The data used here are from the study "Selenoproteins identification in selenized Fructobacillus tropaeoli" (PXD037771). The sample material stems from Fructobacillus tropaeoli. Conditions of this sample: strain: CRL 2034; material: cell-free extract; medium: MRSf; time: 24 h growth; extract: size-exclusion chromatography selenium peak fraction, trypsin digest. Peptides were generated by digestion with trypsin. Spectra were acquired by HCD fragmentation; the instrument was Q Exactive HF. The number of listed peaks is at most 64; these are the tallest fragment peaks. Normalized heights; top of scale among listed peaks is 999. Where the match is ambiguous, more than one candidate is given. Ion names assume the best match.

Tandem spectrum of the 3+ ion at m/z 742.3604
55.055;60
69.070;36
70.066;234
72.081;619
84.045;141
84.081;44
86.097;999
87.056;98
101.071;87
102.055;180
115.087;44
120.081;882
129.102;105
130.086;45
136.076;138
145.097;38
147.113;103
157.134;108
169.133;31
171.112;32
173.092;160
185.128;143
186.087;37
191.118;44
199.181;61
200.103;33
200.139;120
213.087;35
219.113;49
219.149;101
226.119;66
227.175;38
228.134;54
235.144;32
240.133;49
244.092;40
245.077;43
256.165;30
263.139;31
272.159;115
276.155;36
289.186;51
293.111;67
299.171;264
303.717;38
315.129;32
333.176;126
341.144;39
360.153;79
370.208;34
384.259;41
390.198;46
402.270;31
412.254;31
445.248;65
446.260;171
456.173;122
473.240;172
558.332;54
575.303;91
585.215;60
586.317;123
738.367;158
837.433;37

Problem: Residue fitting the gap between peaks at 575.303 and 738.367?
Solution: For a gap of 163.064, the match is tyrosine (Y), with residue mass 163.063.

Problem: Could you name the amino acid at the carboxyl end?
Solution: Lysine (K)

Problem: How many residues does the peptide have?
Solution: 19 residues in total.

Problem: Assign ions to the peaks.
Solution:
- y_1 +K, 147.113
- y_2 +E, 276.155
- y_3 +G, 333.176
- y_4 +L, 446.260
- y_5 +E, 575.303
- y_6 +Y, 738.367
- y_7 +V, 837.433
- b_4, 473.240
- b_5 +L, 586.317
- y_1-H2O, 129.102
- y_1-NH3, 130.086
- int. LG, 171.112
- int. AF-CO, 191.118
- int. PD, 213.087
- int. AF, 219.113
- int. PQ, 226.119
- int. VY-CO, 235.144
- int. QD, 244.092
- int. DE, 245.077
- int. VY, 263.139
- int. YE, 293.111
- int. PQD, 341.144
- int. PDF, 360.153
- int. PQDD, 456.173
- int. PQDDE, 585.215
- immonium P, 70.066
- immonium V, 72.081
- immonium E-H2O, 84.045
- immonium K-NH3, 84.081
- immonium L/I, 86.097
- immonium Q, 101.071
- immonium E, 102.055
- immonium F, 120.081
- immonium Y, 136.076

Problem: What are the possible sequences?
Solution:
1. IPDFLPQDDEAFVYELGEK (secure)

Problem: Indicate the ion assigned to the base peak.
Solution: For m/z 86.097, the assignment is immonium L/I: the immonium ion of leucine or isoleucine.

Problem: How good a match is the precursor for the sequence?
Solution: The calculated value is m/z 742.3598, and the resulting error is +0.8 ppm.

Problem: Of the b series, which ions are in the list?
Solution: b4 and b5.

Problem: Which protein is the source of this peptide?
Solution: Aminotransferase (R53137_KAKDMLNK_00161, A0ABN9YJD2), residues 330 to 348 (shared; other genes: 1).